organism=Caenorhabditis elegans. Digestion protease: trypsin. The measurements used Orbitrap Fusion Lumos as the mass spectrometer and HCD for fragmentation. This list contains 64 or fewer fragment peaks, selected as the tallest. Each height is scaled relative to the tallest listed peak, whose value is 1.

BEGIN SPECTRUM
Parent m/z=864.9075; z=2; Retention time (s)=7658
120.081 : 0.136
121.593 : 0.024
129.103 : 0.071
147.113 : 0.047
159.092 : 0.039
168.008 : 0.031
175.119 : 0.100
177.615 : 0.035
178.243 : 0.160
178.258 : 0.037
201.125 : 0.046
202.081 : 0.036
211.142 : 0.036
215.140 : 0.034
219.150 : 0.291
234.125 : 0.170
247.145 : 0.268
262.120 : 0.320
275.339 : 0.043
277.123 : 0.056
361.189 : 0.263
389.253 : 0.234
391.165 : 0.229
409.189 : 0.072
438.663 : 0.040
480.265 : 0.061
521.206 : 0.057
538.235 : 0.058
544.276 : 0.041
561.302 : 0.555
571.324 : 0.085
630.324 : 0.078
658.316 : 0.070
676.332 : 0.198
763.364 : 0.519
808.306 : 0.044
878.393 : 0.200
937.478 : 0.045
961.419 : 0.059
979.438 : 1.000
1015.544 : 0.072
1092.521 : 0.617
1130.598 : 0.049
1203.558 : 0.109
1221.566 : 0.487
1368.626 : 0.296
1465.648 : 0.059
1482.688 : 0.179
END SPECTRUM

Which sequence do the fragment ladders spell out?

At charge 2+, a precursor m/z of 864.9075 gives a neutral mass of 1727.800 Da.

y series, reading in from the C-terminus, initial value water plus a proton (19.018):
y1 175.119: +156.101 = R
y3 389.253: +214.134 = possibly L/I + T
y5 561.302: +172.049 = possibly D + G
y6 676.332: +115.030 = perhaps D
y7 763.364: +87.032 = S
y8 878.393: +115.029 = D
y9 979.438: +101.045 = T
y10 1092.521: +113.083 = L/I
y11 1221.566: +129.045 = E
y12 1368.626: +147.060 = F
y13 1482.688: +114.062 = N
End of the y ladder to MH+: 246.12 = possibly F + V, or M(+15.99) + V

In the b series, reading runs from the N-terminus and begins at a proton (1.007):
b2 247.145: +246.138 = possibly F + V
b3 361.189: +114.044 = N

Reading, N- to C-terminus: <gap 246.138>NFELTDS<gap 115.030><gap 172.049><gap 214.134>R (unresolved stretches are given as masses). I and L are not distinguished.

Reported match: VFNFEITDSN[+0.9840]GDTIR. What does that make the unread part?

The gap of 246.138 is VF, calculated 246.137.
The gap of 115.030 is N[+0.9840], calculated 115.027.
The gap of 172.049 is GD, calculated 172.048.
The gap of 214.134 is TI, calculated 214.132.
The peptide's calculated mass is 1727.800 Da.

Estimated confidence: very high, 99%
Fragment ions: imm(F) at 120.081, y1 at 175.119, IT internal at 215.140, a2 at 219.150, FN-CO internal at 234.125, b2 at 247.145, FN internal at 262.120, b3 at 361.189, y3 at 389.253, NFE internal at 391.165, FNF internal at 409.189, FNFE internal at 538.235, y5-NH3 at 544.276, y5 at 561.302, y6-H2O at 658.316, y6 at 676.332, y7 at 763.364, y8 at 878.393, y9-H2O at 961.419, y9 at 979.438, y10 at 1092.521, y11-H2O at 1203.558, y11 at 1221.566, y12 at 1368.626, y13-NH3 at 1465.648, y13 at 1482.688